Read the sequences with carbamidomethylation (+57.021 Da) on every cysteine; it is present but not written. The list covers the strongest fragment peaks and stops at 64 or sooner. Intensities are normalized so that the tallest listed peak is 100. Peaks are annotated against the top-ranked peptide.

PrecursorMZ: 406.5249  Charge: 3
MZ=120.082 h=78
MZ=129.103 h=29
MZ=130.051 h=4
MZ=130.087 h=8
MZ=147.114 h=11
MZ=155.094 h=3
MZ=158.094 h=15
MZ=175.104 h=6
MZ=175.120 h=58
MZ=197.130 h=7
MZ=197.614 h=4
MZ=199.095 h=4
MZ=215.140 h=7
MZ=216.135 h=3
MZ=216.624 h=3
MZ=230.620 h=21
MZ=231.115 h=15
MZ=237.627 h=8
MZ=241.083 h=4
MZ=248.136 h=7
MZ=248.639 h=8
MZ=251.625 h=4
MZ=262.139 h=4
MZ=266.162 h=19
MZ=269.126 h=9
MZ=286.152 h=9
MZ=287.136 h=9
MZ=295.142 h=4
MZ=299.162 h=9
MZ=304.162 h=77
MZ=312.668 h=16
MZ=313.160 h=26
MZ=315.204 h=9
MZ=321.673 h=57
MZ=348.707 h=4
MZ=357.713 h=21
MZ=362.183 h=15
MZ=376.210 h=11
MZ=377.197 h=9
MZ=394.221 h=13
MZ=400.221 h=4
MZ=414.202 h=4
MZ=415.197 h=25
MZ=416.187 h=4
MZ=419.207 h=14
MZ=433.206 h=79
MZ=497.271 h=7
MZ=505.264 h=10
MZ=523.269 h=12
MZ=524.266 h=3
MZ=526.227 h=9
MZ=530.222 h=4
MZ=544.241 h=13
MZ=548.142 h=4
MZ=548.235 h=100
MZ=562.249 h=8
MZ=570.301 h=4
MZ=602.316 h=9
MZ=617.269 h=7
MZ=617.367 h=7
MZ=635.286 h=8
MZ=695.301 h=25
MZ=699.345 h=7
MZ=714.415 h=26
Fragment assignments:
175.120  y1
304.162  y2
433.206  y3
548.235  y4
695.301  y5
266.162  b2
394.221  b3
197.614  b3++
523.269  b4
262.139  b4++
158.094  y1-NH3
286.152  y2-H2O
287.136  y2-NH3
415.197  y3-H2O
530.222  y4-H2O
376.210  b3-H2O
377.197  b3-NH3
120.082  imm. F
Shortlist:
1) HKQEFDEER, probability 0.99
Monoisotopic mass: 1216.5473 Da
Mass error: +4.6 ppm

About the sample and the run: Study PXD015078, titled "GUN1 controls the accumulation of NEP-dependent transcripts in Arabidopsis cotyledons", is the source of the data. The sample was obtained from Arabidopsis thaliana. Conditions of this sample: strain: Col-0; genotype: wild type; material: seedlings (cotyledons); treatment: lincomycin; time: 6 days after sowing; extract: soluble protein fraction. The digestion used trypsin. Mass spectrometer: Q Exactive.